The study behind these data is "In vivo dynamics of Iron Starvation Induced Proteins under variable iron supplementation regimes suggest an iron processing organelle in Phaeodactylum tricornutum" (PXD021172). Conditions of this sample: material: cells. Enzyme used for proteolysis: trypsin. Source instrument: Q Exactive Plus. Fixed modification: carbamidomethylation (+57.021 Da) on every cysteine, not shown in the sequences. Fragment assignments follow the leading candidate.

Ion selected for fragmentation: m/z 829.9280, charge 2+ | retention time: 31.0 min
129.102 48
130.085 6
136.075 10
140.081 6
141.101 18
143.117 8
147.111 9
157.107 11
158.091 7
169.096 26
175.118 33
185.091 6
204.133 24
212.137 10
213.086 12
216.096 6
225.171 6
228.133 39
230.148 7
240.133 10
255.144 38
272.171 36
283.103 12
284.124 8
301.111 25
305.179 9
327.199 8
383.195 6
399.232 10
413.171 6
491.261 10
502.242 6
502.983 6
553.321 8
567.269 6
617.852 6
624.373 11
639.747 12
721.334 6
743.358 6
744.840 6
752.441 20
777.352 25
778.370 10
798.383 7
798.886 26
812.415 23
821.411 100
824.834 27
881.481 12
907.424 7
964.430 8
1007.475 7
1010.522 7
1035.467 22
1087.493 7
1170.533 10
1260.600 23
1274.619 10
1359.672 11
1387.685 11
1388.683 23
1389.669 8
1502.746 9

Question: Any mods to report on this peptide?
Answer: Yes, the peptide carries deamidation on Q6.

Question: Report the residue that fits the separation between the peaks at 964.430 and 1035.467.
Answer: Difference 71.037, in line with alanine (A) (residue mass 71.037).

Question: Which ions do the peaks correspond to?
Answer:
- y1 +R, 175.12
- y2 +P, 272.17
- y6, 624.37
- y8 +GA, 752.44
- y9 +E, 881.48
- y10 +Q[Deamidated], 1010.52
- y12 +SY, 1260.60
- y13 +E, 1389.67
- y14 +I, 1502.75
- b3 +RIE, 399.23
- b6 +SYQ[Deamidated], 778.37
- b7 +E, 907.42
- b8 +G, 964.43
- b9 +A, 1035.47
- b12 +PAA, 1274.62
- b13 +I, 1387.69
- y1-H2O, 157.11
- y1-NH3, 158.09
- y2-NH3, 255.14
- y14-NH3(2+), 743.36
- a9, 1007.48
- p-NH3(2+), 821.41
- internal-AP-CO, 141.10
- internal-AP, 169.10
- internal-APA, 240.13
- Imm-Y, 136.08

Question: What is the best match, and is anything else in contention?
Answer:
* RIESYQ[Deamidated]EGAPAAIPR [0.99]

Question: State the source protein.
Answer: Carbonic anhydrase (CA, Q945G8), residues 225 to 239.

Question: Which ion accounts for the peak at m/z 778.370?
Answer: The ion at m/z 778.370 is b6, corresponding to the first 6 residues (RIESYQ), charge 1+.

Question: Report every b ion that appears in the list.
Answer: b3, b6, b7, b8, b9, b12 and b13.